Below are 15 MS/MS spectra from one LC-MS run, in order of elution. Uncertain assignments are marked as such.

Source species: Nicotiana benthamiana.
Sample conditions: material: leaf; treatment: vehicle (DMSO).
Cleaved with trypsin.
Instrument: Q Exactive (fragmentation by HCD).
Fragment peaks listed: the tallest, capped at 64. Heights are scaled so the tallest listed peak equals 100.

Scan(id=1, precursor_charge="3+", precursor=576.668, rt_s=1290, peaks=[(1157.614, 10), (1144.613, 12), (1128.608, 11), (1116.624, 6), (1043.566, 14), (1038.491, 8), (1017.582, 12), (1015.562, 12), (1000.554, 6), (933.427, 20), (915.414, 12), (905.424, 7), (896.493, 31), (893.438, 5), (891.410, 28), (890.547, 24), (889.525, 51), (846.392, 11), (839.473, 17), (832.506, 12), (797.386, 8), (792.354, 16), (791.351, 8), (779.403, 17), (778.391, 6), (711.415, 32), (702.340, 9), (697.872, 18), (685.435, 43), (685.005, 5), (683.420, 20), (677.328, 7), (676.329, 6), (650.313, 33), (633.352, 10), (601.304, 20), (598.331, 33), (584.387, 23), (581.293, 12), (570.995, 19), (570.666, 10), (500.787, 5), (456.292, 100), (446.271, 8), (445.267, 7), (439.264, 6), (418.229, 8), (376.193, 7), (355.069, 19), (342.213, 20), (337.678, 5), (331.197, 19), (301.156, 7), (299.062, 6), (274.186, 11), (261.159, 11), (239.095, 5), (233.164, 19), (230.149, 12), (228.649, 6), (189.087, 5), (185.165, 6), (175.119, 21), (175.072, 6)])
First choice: VLRDNIQGFTKPAIR - 75%
Neutral mass: 1726.982 Da
Peak assignments: {"175.12": "y1+", "456.29": "y4+", "228.65": "y4++", "584.39": "y5+", "685.44": "y6+", "832.51": "y7+", "889.53": "y8+", "445.27": "y8++", "1017.58": "y9+", "598.33": "b5+", "711.42": "b6+", "839.47": "b7+", "896.49": "b8+", "1043.57": "b9+", "1144.61": "b10+", "342.21": "y3-NH3+", "439.26": "y4-NH3+", "1000.55": "y9-NH3+", "500.79": "y9-NH3++", "185.17": "a2+", "683.42": "a6+", "1015.56": "a9+", "570.67": "precursor-H2O+++", "571.00": "precursor-NH3+++", "230.15": "int TK"}

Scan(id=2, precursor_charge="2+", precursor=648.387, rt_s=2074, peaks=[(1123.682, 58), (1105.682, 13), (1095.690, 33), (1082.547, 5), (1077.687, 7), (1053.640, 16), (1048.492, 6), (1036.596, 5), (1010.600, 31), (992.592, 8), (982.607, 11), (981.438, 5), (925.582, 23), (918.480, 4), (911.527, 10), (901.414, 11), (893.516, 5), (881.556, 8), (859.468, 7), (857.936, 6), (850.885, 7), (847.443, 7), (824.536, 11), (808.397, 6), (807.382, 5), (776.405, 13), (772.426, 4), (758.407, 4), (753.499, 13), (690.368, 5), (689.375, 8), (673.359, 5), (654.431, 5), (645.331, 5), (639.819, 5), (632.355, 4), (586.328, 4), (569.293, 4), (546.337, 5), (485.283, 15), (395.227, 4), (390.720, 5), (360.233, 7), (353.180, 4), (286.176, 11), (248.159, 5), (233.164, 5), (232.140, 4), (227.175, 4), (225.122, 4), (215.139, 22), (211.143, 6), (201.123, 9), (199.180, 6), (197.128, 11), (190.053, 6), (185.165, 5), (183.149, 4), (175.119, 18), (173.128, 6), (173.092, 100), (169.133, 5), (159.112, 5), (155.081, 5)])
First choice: EIQTAVRLVLPG - 99%
Backbone bonds with an ion: 8 of 11
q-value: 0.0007
Neutral mass: 1294.759 Da
Specificity: one end was not made by the enzyme
Peak assignments: {"173.09": "y2+", "286.18": "y3+", "654.43": "y6+", "753.50": "y7+", "824.54": "y8+", "925.58": "y9+", "1053.64": "y10+", "911.53": "b8+", "1010.60": "b9+", "1123.68": "b10+", "155.08": "y2-H2O+", "225.12": "b2-H2O+", "353.18": "b3-H2O+", "390.72": "b7-H2O++", "893.52": "b8-H2O+", "992.59": "b9-H2O+", "215.14": "a2+", "982.61": "a9+", "1095.69": "a10+", "183.15": "int LP-CO", "211.14": "int LP"}

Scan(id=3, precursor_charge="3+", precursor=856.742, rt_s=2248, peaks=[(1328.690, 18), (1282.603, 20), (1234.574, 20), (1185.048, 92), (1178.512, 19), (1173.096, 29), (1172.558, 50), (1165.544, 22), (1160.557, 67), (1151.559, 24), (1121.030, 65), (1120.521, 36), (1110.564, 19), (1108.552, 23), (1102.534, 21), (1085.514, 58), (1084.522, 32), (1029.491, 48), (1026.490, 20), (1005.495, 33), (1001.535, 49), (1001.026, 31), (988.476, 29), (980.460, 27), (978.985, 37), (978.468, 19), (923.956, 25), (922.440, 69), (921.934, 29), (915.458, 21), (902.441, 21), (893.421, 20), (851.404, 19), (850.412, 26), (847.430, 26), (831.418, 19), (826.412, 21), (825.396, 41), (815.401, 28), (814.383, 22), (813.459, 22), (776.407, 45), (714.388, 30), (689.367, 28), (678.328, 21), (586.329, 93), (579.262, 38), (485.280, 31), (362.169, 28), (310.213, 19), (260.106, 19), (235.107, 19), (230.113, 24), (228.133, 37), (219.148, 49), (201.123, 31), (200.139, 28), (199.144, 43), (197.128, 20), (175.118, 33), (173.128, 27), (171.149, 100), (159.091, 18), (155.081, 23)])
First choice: VVEGMQFDRGYISPYFVTDSEK at M+1 - 99%
Backbone bonds with an ion: 12 of 21
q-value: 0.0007
Neutral mass: 2567.204 Da (M+1 peak)
Peak assignments: {"579.26": "y5+", "678.33": "y6+", "825.40": "y7+", "988.48": "y8+", "1085.51": "y9+", "1172.56": "y10+", "831.42": "y14++", "1026.49": "y17++", "1120.52": "y19++", "1185.05": "y20++", "1234.57": "y21++", "199.14": "b2+", "1282.60": "b11+", "171.15": "a2+", "850.41": "precursor-H2O+++", "1121.03": "y19++ iso1"}

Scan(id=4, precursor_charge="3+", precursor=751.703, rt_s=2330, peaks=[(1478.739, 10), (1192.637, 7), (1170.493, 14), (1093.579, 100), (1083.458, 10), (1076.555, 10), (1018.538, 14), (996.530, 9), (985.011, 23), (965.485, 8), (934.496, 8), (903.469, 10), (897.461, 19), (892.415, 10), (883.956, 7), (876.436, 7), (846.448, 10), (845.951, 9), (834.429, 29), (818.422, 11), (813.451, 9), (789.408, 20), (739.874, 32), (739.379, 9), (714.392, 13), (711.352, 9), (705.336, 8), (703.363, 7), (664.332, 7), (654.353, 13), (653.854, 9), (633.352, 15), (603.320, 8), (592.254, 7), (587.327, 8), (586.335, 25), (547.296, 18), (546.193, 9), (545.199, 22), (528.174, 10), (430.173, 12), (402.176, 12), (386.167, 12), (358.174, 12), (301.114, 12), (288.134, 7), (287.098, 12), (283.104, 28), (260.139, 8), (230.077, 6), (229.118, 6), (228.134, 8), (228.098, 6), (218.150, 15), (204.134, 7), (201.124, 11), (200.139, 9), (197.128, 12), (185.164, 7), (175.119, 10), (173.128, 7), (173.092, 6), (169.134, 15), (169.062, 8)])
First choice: EGNFDLVGN[Deamidated]NVPVFFNRDAK - 80%; or EGNFDLVGNN[Deamidated]VPVFFNRDAK - 15%
Localization is not certain.
Neutral mass: 2252.087 Da
Peak assignments, taking the likeliest candidate: {"218.15": "y2+", "603.32": "y5+", "897.46": "y7+", "996.53": "y8+", "1093.58": "y9+", "547.30": "y9++", "1192.64": "y10+", "653.85": "y11++", "711.35": "y12++", "1478.74": "y13+", "739.87": "y13++", "789.41": "y14++", "845.95": "y15++", "903.47": "y16++", "301.11": "b3+", "200.14": "y2-H2O+", "201.12": "y2-NH3+", "1076.56": "y9-NH3+", "169.06": "b2-H2O+", "283.10": "b3-H2O+", "430.17": "b4-H2O+", "545.20": "b5-H2O+", "169.13": "int VP-CO", "197.13": "int VP", "229.12": "int DL", "230.08": "int N[Deamidated]N", "287.10": "int GN[Deamidated]N", "386.17": "int VGN[Deamidated]N", "654.35": "y11++ iso1", "846.45": "y15++ iso1"}

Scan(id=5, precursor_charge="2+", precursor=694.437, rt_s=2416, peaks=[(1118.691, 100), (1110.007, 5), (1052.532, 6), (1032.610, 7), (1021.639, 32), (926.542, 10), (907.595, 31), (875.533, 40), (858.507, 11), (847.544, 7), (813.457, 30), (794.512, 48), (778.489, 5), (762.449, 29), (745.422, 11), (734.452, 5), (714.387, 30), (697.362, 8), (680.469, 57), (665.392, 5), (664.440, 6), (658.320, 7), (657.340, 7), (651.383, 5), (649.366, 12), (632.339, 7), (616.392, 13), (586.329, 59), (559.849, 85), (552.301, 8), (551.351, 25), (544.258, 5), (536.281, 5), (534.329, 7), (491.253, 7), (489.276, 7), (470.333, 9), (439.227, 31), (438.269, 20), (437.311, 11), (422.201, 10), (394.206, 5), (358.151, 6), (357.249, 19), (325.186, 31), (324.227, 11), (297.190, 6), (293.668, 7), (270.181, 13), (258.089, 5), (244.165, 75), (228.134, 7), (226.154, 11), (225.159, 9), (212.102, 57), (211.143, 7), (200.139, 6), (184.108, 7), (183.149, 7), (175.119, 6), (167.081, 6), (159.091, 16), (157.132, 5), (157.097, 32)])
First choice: GVLPNINPILLPK - 99%
Backbone bonds with an ion: 9 of 12
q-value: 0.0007
Neutral mass: 1386.859 Da
Specificity: one end was not made by the enzyme
Peak assignments: {"244.17": "y2+", "357.25": "y3+", "470.33": "y4+", "680.47": "y6+", "794.51": "y7+", "907.60": "y8+", "1021.64": "y9+", "1118.69": "y10+", "559.85": "y10++", "616.39": "y11++", "157.10": "b2+", "270.18": "b3+", "226.15": "y2-H2O+", "183.15": "int LP-CO", "184.11": "int PN-CO", "200.14": "int NI-CO", "211.14": "int LP", "212.10": "int PN", "228.13": "int NI", "324.23": "int PIL", "325.19": "int LPN", "437.31": "int PILL", "438.27": "int LPNI", "439.23": "int PNIN", "536.28": "int PNINP", "649.37": "int PNINPI"}

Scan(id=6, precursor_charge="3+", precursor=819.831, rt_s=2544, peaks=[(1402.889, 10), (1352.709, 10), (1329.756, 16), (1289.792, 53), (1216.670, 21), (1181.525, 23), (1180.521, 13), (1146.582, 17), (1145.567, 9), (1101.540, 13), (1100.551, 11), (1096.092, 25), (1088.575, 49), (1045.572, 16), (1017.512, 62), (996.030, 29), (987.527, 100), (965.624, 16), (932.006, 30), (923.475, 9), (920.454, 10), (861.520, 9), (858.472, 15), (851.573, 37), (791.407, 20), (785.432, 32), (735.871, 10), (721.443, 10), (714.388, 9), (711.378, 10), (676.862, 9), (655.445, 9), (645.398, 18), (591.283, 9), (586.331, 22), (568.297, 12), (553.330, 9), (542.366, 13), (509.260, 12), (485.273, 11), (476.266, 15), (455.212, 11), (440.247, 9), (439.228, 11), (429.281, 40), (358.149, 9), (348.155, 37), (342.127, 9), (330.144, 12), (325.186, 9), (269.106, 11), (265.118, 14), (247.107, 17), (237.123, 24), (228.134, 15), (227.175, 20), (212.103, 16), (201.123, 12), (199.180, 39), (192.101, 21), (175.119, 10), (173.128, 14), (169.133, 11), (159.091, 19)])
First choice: LLSGVTIASGGVLPNINPVLLPK[Carbamidomethyl]K - 35%
Neutral mass: 2456.471 Da
Peak assignments: {"429.28": "y3+", "542.37": "y4+", "655.45": "y5+", "851.57": "y7+", "965.62": "y8+", "1289.79": "y11+", "645.40": "y11++", "1402.89": "y12+", "227.18": "b2+", "553.33": "b6-H2O+", "199.18": "a2+", "325.19": "int LPN", "439.23": "int PNIN"}

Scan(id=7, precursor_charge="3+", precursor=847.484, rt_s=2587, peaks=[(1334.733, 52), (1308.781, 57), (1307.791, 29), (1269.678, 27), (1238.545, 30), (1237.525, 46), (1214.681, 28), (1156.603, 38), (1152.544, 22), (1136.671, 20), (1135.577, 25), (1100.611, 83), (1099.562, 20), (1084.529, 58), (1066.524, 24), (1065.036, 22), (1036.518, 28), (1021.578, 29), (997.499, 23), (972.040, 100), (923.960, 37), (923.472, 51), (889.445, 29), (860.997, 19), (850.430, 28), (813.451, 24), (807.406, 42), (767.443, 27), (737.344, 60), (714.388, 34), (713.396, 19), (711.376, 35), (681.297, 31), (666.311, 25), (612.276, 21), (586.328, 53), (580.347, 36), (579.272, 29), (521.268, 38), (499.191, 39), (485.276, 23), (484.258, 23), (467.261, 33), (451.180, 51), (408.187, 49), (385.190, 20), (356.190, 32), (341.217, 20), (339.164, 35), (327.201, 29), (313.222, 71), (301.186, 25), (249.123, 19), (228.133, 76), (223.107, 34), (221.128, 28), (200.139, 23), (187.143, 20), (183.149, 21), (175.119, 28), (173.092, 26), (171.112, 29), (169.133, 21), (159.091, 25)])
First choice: IGGIGTVPVGRVETGVLKPGMVVTFG - 90%
Backbone bonds with an ion: 7 of 25
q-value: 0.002
Neutral mass: 2539.430 Da
Specificity: one end was not made by the enzyme
Peak assignments: {"223.11": "y2+", "807.41": "y8+", "972.04": "y19++", "1021.58": "y20++", "1100.61": "y22++", "171.11": "b2+", "228.13": "b3+", "341.22": "b4+", "580.35": "b7-H2O+", "200.14": "a3+", "313.22": "a4+", "385.19": "int PGMV", "484.26": "int PGMVV"}

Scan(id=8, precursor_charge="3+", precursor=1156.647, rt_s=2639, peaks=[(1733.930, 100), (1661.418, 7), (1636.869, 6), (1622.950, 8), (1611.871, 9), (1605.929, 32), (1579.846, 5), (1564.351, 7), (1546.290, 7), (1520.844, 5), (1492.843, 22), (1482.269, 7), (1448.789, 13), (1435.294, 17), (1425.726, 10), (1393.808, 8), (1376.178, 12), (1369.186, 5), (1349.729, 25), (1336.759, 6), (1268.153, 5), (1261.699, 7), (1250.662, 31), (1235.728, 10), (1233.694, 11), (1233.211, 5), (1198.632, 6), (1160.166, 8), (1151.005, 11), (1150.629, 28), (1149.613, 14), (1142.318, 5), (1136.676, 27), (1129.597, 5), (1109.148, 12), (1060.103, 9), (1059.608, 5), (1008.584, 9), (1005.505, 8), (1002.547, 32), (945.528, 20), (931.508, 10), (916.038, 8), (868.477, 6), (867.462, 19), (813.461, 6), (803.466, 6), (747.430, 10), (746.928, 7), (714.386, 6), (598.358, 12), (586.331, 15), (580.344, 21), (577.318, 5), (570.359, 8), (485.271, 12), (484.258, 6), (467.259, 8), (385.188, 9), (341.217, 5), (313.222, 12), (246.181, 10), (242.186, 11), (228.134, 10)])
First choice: IGGIGTVPVGRVETGVLKPGMVVTFGPTGLTTEVK at M+1 - 99%
Backbone bonds with an ion: 19 of 34
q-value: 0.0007
Neutral mass: 3466.919 Da (M+1 peak)
Peak assignments: {"246.18": "y2+", "577.32": "y5+", "747.43": "y7+", "945.53": "y9+", "1002.55": "y10+", "1149.61": "y11+", "1250.66": "y12+", "1349.73": "y13+", "1448.79": "y14+", "1579.85": "y15+", "1636.87": "y16+", "1733.93": "y17+", "867.46": "y17++", "931.51": "y18++", "1435.29": "y28++", "228.13": "b3+", "341.22": "b4+", "598.36": "b7+", "1235.73": "b13+", "1336.76": "b14+", "1492.84": "b16+", "746.93": "b16++", "1605.93": "b17+", "803.47": "b17++", "916.04": "b19++", "1059.61": "b22++", "1109.15": "b23++", "1233.21": "b25++", "1261.70": "b26++", "1611.87": "y32-NH3++", "580.34": "b7-H2O+", "313.22": "a4+", "570.36": "a7+", "1150.63": "precursor-NH3+++", "242.19": "int LK", "385.19": "int PGMV", "484.26": "int PGMVV", "1060.10": "b22++ iso1"}

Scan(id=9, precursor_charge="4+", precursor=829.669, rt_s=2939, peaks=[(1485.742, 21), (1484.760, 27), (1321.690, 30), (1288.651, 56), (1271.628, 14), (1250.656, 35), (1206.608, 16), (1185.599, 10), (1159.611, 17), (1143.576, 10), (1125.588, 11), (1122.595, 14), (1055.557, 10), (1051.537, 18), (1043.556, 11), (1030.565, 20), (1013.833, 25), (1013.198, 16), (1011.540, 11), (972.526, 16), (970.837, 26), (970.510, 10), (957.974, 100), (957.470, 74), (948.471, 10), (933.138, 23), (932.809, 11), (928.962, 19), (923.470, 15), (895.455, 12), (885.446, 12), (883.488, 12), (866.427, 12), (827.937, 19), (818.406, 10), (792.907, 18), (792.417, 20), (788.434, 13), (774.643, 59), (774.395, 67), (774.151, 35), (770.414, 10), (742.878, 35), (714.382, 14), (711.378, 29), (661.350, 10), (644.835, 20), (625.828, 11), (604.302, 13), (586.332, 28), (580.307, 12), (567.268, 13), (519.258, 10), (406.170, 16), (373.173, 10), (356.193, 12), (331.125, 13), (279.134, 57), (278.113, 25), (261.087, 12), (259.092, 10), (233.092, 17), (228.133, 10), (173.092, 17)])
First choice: YNQLLRIEEELGSDAVYAGASFRKPVEPY at M+1 - 99%
Backbone bonds with an ion: 18 of 28
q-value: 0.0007
Neutral mass: 3314.647 Da (M+1 peak)
Peak assignments: {"279.13": "y2+", "604.30": "y5+", "1122.60": "y9+", "1250.66": "y11+", "625.83": "y11++", "1321.69": "y12+", "661.35": "y12++", "1484.76": "y13+", "742.88": "y13++", "792.42": "y14++", "827.94": "y15++", "885.45": "y16++", "928.96": "y17++", "957.47": "y18++", "932.81": "y25+++", "970.51": "y26+++", "1013.20": "y27+++", "278.11": "b2+", "406.17": "b3+", "519.26": "b4+", "788.43": "b6+", "1030.57": "b8+", "1159.61": "b9+", "580.31": "b9++", "1288.65": "b10+", "644.84": "b10++", "866.43": "b15++", "714.38": "y6-H2O+", "948.47": "y18-H2O++", "261.09": "b2-NH3+", "1271.63": "b10-NH3+", "259.09": "int EE", "331.13": "int GSDA", "356.19": "int NQL", "373.17": "int LGSD", "933.14": "y25+++ iso1", "957.97": "y18++ iso1", "970.84": "y26+++ iso1"}

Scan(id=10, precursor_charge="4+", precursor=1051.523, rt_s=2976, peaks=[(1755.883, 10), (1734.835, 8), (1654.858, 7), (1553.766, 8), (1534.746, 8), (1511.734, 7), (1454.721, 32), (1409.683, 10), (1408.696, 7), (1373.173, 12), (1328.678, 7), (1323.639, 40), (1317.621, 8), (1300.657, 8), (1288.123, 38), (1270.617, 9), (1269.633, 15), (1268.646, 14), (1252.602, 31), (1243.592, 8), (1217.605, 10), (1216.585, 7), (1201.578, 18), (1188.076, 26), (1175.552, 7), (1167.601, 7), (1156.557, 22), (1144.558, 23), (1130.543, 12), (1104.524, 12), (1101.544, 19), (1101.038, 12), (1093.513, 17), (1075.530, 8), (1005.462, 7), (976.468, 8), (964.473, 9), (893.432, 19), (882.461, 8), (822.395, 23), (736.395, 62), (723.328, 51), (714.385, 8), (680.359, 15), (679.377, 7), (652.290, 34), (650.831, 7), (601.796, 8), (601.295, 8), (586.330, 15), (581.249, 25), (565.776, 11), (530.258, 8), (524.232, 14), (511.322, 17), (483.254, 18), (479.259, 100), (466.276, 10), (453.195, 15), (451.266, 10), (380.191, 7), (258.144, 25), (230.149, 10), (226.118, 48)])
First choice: [Carbamidomethyl]-VTPQPGVPPEEAGAAVAAESSTGTWTTVWTDGLTSLDRYK - 40%
Neutral mass: 4202.063 Da
Peak assignments: {"466.28": "y3+", "882.46": "y7+", "1167.60": "y10+", "1268.65": "y11+", "1454.72": "y12+", "1553.77": "y13+", "1654.86": "y14+", "1755.88": "y15+", "1101.04": "y19++", "1144.56": "y20++", "1188.08": "y21++", "1252.60": "y22++", "1288.12": "y23++", "1323.64": "y24++", "1373.17": "y25++", "1408.70": "y26++", "1156.56": "y33+++", "258.14": "b2+", "483.25": "b4+", "736.40": "b7+", "1243.59": "y22-H2O++", "230.15": "a2+", "380.19": "int PQPG", "453.20": "int PPEE", "479.26": "int PQPGV", "524.23": "int PPEEA", "1101.54": "y19++ iso1"}

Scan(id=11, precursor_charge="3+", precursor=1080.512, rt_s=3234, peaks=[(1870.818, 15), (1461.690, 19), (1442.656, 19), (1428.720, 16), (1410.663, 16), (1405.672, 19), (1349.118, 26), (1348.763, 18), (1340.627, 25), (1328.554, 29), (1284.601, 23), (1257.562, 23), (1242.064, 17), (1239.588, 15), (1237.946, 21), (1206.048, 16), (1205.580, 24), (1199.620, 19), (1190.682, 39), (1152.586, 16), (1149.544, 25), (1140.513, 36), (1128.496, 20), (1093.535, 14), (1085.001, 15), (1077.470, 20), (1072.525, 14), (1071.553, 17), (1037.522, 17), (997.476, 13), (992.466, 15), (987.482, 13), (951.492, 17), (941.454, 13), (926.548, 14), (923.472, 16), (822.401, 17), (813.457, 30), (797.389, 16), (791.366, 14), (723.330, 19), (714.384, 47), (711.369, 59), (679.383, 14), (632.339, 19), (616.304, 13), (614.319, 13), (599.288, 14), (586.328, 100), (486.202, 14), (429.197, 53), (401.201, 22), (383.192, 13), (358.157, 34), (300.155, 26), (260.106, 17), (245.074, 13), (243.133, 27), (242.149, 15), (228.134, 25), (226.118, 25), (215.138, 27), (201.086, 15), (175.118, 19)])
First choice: IEDAIESAIQWLDANQLAESDEFEDKMK at M+1 - 90%
Backbone bonds with an ion: 10 of 27
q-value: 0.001
Neutral mass: 3238.514 Da (M+1 peak)
Peak assignments: {"797.39": "y6+", "1128.50": "y9+", "1328.55": "y11+", "1085.00": "y18++", "1205.58": "y20++", "1284.60": "y22++", "1349.12": "y23++", "1405.67": "y24++", "243.13": "b2+", "358.16": "b3+", "429.20": "b4+", "1140.51": "y19-NH3++", "1340.63": "y23-NH3++", "1239.59": "b11-NH3+", "215.14": "a2+", "401.20": "a4+", "300.16": "int DAI"}

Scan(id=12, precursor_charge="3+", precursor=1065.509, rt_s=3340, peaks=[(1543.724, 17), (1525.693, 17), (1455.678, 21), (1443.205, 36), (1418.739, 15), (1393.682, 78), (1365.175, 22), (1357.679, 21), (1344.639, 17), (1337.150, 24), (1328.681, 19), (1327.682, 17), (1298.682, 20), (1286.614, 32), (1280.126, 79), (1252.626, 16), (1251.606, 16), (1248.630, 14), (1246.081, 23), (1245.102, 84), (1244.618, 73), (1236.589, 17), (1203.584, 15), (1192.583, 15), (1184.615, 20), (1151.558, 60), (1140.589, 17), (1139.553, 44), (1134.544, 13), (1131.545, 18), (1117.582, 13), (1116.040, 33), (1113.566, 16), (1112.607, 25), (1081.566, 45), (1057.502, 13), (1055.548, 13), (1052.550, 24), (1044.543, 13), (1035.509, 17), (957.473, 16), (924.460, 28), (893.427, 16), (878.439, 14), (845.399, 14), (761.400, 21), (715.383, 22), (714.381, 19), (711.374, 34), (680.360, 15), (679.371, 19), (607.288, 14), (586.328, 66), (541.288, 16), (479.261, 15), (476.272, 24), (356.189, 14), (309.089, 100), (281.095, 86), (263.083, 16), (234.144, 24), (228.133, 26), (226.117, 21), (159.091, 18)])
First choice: C[Carbamidomethyl]FVGGLAWATTDRTLGEAFSQYGEVLESK at M+2 - 90%
Backbone bonds with an ion: 17 of 28
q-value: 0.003
Neutral mass: 3193.505 Da (M+2 peak)
Peak assignments: {"234.14": "y2+", "476.27": "y4+", "761.40": "y7+", "924.46": "y8+", "1139.55": "y10+", "1286.61": "y11+", "1357.68": "y12+", "1543.72": "y14+", "957.47": "y17++", "1116.04": "y20++", "1151.56": "y21++", "1244.62": "y22++", "1280.13": "y23++", "1365.18": "y25++", "1393.68": "y26++", "1443.21": "y27++", "1245.10": "b23++", "1035.51": "y9-NH3+", "1525.69": "y14-H2O+", "1327.68": "y24-H2O++", "845.40": "b16-NH3++", "1236.59": "b23-NH3++", "228.13": "int GGL", "159.09": "W immonium"}

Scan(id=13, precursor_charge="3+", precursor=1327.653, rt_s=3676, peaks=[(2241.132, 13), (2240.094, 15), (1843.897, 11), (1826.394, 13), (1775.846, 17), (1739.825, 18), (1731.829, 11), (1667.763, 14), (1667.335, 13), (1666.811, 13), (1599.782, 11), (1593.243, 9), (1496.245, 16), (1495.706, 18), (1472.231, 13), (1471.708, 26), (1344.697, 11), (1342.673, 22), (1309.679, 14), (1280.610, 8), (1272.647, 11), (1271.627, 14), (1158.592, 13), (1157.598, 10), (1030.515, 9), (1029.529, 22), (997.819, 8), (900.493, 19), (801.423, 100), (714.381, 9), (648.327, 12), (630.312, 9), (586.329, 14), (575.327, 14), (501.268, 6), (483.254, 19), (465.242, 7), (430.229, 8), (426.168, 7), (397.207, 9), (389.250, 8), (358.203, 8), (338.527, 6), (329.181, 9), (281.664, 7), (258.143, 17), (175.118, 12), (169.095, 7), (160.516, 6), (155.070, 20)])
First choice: SGLATAFFN[Deamidated]EGNLSMAKPLADLMQEANQEVPEWLTR at M+1 - 45%; or SGLATAFFNEGN[Deamidated]LSMAKPLADLMQEANQEVPEWLTR at M+1 - 40%
Neutral mass: 3979.937 Da (M+1 peak)
Peak assignments, taking the likeliest candidate: {"175.12": "y1+", "389.25": "y3+", "575.33": "y4+", "801.42": "y6+", "900.49": "y7+", "1029.53": "y8+", "1157.60": "y9+", "1271.63": "y10+", "1342.67": "y11+", "1471.71": "y12+", "1599.78": "y13+", "1843.90": "y15+", "2240.09": "y19+", "1593.24": "y28++", "1666.81": "y29++", "1775.85": "y31++", "1826.39": "y32++", "258.14": "b3+", "329.18": "b4+", "430.23": "b5+", "501.27": "b6+", "648.33": "b7+", "1731.83": "y30-NH3++", "483.25": "b6-H2O+", "630.31": "b7-H2O+", "397.21": "int PLAD", "1158.59": "y9+ iso1"}

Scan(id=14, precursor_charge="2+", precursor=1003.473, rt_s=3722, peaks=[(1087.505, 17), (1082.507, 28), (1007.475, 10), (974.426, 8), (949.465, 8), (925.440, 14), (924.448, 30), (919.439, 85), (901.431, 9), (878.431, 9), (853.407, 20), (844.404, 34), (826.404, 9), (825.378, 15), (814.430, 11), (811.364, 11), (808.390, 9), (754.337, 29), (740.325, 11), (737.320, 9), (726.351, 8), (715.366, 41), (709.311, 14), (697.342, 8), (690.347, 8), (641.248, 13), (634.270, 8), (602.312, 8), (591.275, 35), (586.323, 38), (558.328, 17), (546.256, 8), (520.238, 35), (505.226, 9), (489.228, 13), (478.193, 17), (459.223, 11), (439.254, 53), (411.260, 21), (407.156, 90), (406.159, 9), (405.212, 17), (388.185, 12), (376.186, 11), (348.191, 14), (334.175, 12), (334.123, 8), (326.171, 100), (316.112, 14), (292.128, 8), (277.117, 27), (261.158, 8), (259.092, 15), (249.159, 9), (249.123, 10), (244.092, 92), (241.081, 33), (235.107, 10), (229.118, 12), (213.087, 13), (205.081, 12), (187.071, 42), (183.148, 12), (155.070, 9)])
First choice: DQYIAYVAYPLDLFEEG - 99%
Backbone bonds with an ion: 11 of 16
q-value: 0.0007
Neutral mass: 2004.931 Da
Specificity: one end was not made by the enzyme
Peak assignments: {"205.08": "y2+", "334.12": "y3+", "709.31": "y6+", "919.44": "y8+", "1082.51": "y9+", "244.09": "b2+", "407.16": "b3+", "520.24": "b4+", "591.28": "b5+", "754.34": "b6+", "853.41": "b7+", "924.45": "b8+", "1087.51": "b9+", "187.07": "y2-H2O+", "316.11": "y3-H2O+", "901.43": "y8-H2O+", "737.32": "b6-NH3+", "229.12": "int LD", "235.11": "int AY", "241.08": "int EE-H2O", "249.12": "int FE-CO", "259.09": "int EE", "261.16": "int LF", "277.12": "int FE", "292.13": "int QY", "326.17": "int PLD", "334.18": "int AYV", "348.19": "int YIA", "376.19": "int DLF", "405.21": "int QYI", "406.16": "int FEE", "439.25": "int PLDL", "505.23": "int DLFE", "586.32": "int PLDLF", "715.37": "int PLDLFE"}

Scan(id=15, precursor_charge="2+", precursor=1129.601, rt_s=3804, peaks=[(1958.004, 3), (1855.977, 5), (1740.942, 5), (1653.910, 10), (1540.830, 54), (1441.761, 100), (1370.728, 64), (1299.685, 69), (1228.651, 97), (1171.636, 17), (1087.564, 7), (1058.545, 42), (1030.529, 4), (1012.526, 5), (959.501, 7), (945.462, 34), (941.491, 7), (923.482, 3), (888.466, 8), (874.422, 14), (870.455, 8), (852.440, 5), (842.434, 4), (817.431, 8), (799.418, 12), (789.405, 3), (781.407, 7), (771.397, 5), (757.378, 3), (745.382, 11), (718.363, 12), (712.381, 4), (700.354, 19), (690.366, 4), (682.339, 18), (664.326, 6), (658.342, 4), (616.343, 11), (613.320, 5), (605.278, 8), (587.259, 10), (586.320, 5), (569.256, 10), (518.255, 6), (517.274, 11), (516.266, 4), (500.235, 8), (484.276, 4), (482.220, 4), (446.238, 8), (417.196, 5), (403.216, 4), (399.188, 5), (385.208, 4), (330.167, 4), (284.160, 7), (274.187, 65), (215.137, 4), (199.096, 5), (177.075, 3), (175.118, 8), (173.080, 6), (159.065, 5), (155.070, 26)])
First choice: STLTDSLVAAAGIIAQ[Deamidated]EVAGDVR - 99%
Backbone bonds with an ion: 18 of 22
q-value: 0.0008
Neutral mass: 2257.187 Da
Peak assignments: {"175.12": "y1+", "274.19": "y2+", "446.24": "y4+", "517.27": "y5+", "616.34": "y6+", "745.38": "y7+", "874.42": "y8+", "945.46": "y9+", "1058.55": "y10+", "1171.64": "y11+", "586.32": "y11++", "1228.65": "y12+", "1299.69": "y13+", "1370.73": "y14+", "1441.76": "y15+", "1540.83": "y16+", "1653.91": "y17+", "1740.94": "y18+", "1855.98": "y19+", "403.22": "b4+", "605.28": "b6+", "718.36": "b7+", "817.43": "b8+", "888.47": "b9+", "959.50": "b10+", "1030.53": "b11+", "1087.56": "b12+", "712.38": "y15-H2O++", "284.16": "b3-H2O+", "385.21": "b4-H2O+", "500.24": "b5-H2O+", "587.26": "b6-H2O+", "700.35": "b7-H2O+", "799.42": "b8-H2O+", "870.46": "b9-H2O+", "941.49": "b10-H2O+", "1012.53": "b11-H2O+", "690.37": "a7+", "215.14": "int TL", "330.17": "int LTD", "417.20": "int LTDS"}